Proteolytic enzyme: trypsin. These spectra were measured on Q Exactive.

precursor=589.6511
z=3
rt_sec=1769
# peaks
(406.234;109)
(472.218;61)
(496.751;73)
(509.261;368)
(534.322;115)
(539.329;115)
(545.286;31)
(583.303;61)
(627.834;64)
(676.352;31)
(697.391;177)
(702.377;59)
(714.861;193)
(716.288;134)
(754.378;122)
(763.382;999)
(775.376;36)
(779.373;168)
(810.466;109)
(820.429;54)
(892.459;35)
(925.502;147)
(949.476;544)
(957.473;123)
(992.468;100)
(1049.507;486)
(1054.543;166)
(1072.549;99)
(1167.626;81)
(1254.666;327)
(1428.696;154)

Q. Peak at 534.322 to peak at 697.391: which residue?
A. Taking the difference yields 163.069, in agreement with tyrosine (Y), residue mass 163.063.

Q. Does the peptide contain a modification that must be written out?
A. Yes. Modification(s): propionamide on C4.

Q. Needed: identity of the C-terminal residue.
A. The residue is lysine (K).

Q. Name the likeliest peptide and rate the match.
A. KLPC[Propionamide]SLEDLYKGTTK (probable, 90%)

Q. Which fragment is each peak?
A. y13 2+ 763.382; y13 3+ 509.261; y11 1254.666; y12 2+ 714.861; y6 697.391; y9 1054.543; y12 1428.696; y8 925.502; internal PC[Propionamide]SLED 716.288; b8 957.473; y13-H2O 2+ 754.378; y5 534.322; y4 406.234; y7 810.466; y10 1167.626; y11 2+ 627.834